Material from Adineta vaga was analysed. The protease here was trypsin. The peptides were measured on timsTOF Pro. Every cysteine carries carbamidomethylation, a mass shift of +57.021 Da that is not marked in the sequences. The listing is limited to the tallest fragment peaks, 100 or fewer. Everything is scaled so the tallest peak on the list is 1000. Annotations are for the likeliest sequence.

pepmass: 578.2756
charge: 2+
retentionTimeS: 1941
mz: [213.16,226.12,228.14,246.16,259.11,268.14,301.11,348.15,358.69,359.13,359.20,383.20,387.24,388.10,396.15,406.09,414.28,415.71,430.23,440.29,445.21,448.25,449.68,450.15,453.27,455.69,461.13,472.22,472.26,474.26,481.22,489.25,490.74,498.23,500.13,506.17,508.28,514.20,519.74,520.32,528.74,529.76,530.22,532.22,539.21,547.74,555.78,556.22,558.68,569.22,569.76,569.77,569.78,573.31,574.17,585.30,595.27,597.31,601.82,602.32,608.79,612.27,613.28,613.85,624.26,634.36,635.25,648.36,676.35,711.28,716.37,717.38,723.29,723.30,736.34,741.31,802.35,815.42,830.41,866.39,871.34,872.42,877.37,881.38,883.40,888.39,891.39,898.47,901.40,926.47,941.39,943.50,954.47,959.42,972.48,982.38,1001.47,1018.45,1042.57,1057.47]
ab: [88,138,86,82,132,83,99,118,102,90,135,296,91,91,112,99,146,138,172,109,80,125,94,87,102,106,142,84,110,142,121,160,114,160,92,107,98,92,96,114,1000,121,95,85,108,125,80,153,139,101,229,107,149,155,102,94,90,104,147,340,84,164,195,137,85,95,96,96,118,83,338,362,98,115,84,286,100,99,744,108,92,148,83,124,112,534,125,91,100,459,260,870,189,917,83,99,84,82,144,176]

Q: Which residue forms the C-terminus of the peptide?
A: Histidine (H)

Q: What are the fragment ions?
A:
528.74: y10^2
959.42: y9
888.39: y8
383.20: y4
741.31: y7
569.76: precursor-17^2
612.27: y6
498.23: y5
348.15: int. AFE
723.30: y7-18
883.40: b9-18
901.40: b9
301.11: int. NDA
519.74: y10-18^2

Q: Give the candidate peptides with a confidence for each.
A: VPAFENDAGVH, high, 99%

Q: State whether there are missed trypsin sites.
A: The peptide contains none.

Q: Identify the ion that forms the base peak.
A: That's y10^2 at m/z 528.74, in other words the last 10 residues (PAFENDAGVH), charge 2+.

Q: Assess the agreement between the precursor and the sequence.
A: Calculated m/z: 578.2751; error: +0.9 ppm.

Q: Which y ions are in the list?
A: y4, y5, y6, y7, y8, y9 and y10.